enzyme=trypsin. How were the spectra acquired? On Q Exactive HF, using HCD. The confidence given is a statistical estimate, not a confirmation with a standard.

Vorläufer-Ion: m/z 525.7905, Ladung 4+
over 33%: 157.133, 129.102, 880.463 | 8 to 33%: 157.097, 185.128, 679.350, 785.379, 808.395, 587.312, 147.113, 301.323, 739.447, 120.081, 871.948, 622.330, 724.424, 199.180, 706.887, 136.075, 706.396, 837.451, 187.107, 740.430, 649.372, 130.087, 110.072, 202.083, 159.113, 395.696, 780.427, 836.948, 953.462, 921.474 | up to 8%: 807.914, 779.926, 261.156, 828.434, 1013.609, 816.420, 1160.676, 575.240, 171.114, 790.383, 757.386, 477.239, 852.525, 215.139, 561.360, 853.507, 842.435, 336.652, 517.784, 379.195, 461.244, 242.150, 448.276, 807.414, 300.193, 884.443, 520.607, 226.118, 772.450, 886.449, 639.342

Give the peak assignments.
147.11,y1
261.16,y2
1013.61,y8
1160.68,y9
649.37,y10(2+)
706.40,y11(2+)
779.93,y12(2+)
836.95,y13(2+)
880.46,y14(2+)
587.31,y14(3+)
639.34,y16(3+)
185.13,b2
242.15,b3
807.41,b14(2+)
129.10,y1-H2O
130.09,y1-NH3
828.43,y13-NH3(2+)
871.95,y14-NH3(2+)
157.13,a2
157.10,internal GV
159.11,internal VS-CO
171.11,internal LG
187.11,internal VS
202.08,internal SN
110.07,imm(H)
120.08,imm(F)
780.43,y12(2+) iso1
807.91,b14(2+) iso1
837.45,y13(2+) iso1

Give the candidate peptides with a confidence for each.
ALGVSNFNHFQIERLLNK
Posterior probability: 99%
Runners-up: none

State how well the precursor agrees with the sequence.
That is an error of +2.5 ppm, since the calculated m/z is 525.7892.